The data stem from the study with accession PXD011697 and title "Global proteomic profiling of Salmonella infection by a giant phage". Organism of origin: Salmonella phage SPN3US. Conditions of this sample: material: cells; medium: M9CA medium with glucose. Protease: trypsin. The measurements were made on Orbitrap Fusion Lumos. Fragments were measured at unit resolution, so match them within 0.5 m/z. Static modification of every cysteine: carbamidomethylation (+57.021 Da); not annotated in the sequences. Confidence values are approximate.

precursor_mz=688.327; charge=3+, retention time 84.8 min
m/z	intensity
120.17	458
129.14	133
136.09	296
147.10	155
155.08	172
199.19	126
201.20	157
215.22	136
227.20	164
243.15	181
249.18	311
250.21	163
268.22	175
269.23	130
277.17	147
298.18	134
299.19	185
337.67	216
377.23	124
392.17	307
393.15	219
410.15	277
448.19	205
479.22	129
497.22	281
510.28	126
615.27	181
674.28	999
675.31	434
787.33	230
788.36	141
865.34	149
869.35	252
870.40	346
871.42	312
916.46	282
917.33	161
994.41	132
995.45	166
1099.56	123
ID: [-17.0265]-QGLQSCTEFLELPEATEK
Probability correct: 0.90
Modifications: cyclisation to pyroglutamate on the N-terminus | Chemical formula: C89H139N21O33S | Calculated monoisotopic mass: 2061.9565 Da | Bonds covered: 8 of 17 | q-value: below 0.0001 | Residues the ladder does not order: Q1-Q4, C6-L10, P13-E14, T16-E17
Labelled peaks:
- 147.10: y1 +K
- 377.23: y3 +TE
- 448.19: y4 +A
- 674.28: y6 +PE
- 337.67: y6^2
- 787.33: y7 +L
- 916.46: y8 +E
- 410.15: b4
- 497.22: b5 +S
- 249.18: b5^2
- 129.14: y1-H2O
- 392.17: b4-H2O
- 479.22: b5-H2O
- 869.35: b8-H2O
- 120.17: immonium F
- 675.31: y6 M+1
- 788.36: y7 M+1
- 917.33: y8 M+1